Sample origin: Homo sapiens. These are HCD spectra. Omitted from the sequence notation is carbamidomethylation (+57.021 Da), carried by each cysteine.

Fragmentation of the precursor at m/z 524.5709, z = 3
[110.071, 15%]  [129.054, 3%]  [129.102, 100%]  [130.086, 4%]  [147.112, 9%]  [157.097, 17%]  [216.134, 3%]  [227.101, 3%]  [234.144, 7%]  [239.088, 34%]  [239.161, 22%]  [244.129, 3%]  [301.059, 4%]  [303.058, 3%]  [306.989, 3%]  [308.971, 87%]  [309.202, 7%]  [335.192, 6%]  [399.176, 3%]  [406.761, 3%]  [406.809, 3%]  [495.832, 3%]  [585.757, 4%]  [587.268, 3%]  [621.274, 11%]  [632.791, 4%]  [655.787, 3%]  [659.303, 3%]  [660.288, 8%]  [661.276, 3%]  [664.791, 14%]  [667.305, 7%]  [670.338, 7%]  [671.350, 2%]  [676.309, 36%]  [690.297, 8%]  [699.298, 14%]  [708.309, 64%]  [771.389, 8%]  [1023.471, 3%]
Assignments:
y1 +K	147.112
y2 +S	234.144
y3 +T	335.192
y6 +FST	670.338
y7 +T	771.389
y9 +DH	1023.471
y10++ +M[+15.9949]	585.757
y11++ +A	621.274
y12++ +S	664.791
y13++ +S	708.309
b2 +GV	157.097
b3 +S	244.129
y1-NH3	130.086
y12-CH4SO++	632.791
y12-H2O++	655.787
y13-CH4SO++	676.309
y13-H2O++	699.298
a2	129.102
a3	216.134
immonium H	110.071
Top candidate: GVSSAM[+15.9949]DHTFSTTSK
Assignment confidence: very strong, 99%
Precursor mass error: -1.6 ppm; Backbone bonds with an ion: 10 of 14; Protein match: Reticulon-1 (RTN1, Q16799); Location: 84-98; Organism: Homo sapiens